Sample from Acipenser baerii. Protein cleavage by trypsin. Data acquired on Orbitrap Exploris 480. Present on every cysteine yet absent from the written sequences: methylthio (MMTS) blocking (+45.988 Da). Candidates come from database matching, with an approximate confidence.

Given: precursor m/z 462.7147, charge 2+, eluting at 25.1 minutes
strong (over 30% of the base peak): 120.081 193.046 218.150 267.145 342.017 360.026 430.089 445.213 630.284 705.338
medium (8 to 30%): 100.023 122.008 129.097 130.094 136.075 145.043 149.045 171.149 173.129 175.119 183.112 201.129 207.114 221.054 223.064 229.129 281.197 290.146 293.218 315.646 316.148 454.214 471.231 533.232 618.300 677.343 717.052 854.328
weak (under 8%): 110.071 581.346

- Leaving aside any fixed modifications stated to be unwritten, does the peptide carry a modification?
  None to report.

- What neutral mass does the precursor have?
  923.415 Da. Working: subtract the proton mass 1.00728 from the m/z, then multiply by 2.

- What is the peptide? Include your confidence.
  FFPAGDDR [probable, 95%]

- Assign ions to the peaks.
  120.08: immonium F | 630.28: y6 | 533.23: y5 | 290.15: y2 | 175.12: y1 | 315.65: y6(2+)

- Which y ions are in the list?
  y1, y2, y5 and y6.

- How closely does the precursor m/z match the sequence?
  theoretical_mz=462.7141; error=+1.2 ppm.

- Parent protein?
  Protein disulfide-isomerase (EOD39_0113, A0A444UQJ4, Acipenser ruthenus), residues 444 to 451; it is shared, with other genes numbering 1.